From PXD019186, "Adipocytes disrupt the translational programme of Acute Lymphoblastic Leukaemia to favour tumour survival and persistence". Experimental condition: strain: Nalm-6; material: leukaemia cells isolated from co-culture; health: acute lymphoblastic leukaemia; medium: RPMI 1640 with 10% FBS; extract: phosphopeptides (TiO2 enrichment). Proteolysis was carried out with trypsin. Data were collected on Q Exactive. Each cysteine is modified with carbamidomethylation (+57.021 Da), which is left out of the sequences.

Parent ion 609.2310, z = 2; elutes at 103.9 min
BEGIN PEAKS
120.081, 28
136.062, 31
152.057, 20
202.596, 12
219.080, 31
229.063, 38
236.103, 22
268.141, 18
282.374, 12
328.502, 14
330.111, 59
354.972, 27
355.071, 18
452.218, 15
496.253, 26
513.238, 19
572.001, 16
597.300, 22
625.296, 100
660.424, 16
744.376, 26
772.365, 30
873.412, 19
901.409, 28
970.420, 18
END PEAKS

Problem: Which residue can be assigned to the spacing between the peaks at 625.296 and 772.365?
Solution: Peak-to-peak difference 147.069; matches phenylalanine (F), residue mass 147.068.

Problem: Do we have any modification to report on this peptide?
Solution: Yes, this peptide has cyclisation to pyroglutamate on the N-terminus and phosphorylation on S8.

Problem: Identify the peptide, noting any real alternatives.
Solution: [Gln->pyro-Glu]-QRIDEFES[Phospho]M 0.99

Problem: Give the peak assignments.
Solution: b2 at 268.141, b4 at 496.253, b5 at 625.296, b6 at 772.365, b7 at 901.409, y2-H3PO4 at 219.080, a5 at 597.300, a7 at 873.412, imm(F) at 120.081

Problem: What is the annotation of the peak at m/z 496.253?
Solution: At m/z 496.253 the ion is b4, which denotes the first 4 residues (QRID), charge 1+.